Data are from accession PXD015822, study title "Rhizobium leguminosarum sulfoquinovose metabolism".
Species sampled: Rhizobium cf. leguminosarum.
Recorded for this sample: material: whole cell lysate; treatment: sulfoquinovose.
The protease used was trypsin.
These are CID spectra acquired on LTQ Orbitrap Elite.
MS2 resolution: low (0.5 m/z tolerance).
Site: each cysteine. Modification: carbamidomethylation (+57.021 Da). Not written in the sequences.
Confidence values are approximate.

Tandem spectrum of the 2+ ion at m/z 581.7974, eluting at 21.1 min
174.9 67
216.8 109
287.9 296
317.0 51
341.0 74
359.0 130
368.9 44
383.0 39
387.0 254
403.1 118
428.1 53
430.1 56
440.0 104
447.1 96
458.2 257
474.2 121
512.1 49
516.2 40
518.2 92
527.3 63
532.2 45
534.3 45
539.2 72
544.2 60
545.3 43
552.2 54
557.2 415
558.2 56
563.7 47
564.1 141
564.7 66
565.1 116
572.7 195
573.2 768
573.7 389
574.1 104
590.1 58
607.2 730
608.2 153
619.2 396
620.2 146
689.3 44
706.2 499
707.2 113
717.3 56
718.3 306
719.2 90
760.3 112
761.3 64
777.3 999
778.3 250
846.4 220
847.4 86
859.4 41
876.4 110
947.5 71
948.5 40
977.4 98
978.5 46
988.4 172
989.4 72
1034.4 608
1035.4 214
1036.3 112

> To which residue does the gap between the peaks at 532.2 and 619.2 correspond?
The spacing comes out at 87.0. That corresponds to serine (S), residue mass 87.0.

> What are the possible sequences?
KGMQVSEVER, probability 99%

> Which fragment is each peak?
1034.4 y(9), 619.2 y(5), 573.7 precursor-17^2, 718.3 y(6), 846.4 y(7), 1035.4 y(9)+i, 572.7 precursor-18^2, 988.4 b(9), 620.2 y(5)+i, 403.1 y(3), 760.3 b(7), 977.4 y(8), 518.2 y(9)^2, 719.2 y(6)+i, 847.4 y(7)+i, 989.4 b(9)+i, 174.9 y(1), 761.3 b(7)+i, 527.3 b(5)-17, 544.2 b(5), 428.1 b(4)-17, 317.0 b(3), 978.5 y(8)+i, 532.2 y(4), 859.4 b(8), 516.2 a(5)